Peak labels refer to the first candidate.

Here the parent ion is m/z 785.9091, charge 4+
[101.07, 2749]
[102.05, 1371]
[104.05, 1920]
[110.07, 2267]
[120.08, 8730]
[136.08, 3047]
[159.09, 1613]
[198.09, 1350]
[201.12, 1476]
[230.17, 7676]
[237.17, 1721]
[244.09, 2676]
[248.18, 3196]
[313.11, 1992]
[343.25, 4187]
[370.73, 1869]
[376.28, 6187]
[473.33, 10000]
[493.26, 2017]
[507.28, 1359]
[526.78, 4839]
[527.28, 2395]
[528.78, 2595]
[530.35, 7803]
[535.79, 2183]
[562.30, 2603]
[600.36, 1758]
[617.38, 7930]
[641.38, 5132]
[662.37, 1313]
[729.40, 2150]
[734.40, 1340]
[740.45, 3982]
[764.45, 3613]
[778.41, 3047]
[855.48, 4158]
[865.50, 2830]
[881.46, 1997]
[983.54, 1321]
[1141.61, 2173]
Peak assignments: y1+ = 376.28, y2+ = 473.33, y2++ = 237.17, y3+ = 530.35, y4+ = 617.38, y5+ = 764.45, y6+ = 865.50, b1+ = 343.25, b4+ = 641.38, b5+ = 740.45, b6+ = 855.48, b7+ = 983.54, b9+ = 1141.61, y4-NH3+ = 600.36, int(LS) = 201.12, int(DQ) = 244.09, Q immonium = 101.07, M immonium = 104.05, F immonium = 120.08, cleaved tag = 230.17
Leading candidate: [TMT6plex]-LPSNVDQSALSC[Carbamidomethyl]SLSADGMLTFSGPK[TMT6plex]
Match confidence: 0.90
Modifications: a TMT 6/10/11-plex tag on the N-terminus, carbamidomethylation on C12 and a TMT 6/10/11-plex tag on K26; Molecular formula: C129[13C]8H224N32[15N]2O45S2; Theoretical neutral mass: 3139.5935 Da; Error: +4.4 ppm; Intensity explained: 66%; Bond coverage: 12 of 25; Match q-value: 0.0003; Protein: Alpha-crystallin A chain (CRYAA, P02470); Protein's organism: Bos taurus; Order not fixed by the main ion series: P2-N4, S8-A9, L10-L20

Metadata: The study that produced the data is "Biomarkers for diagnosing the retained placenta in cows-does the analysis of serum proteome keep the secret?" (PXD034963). The biological material was derived from Bos taurus. Sample conditions: material: serum; time: 12-24 h after calving; mixed groups: retained placenta and physiologic puerperium samples plus pooled internal standard. The enzyme used for digestion was trypsin. MS used: Q Exactive.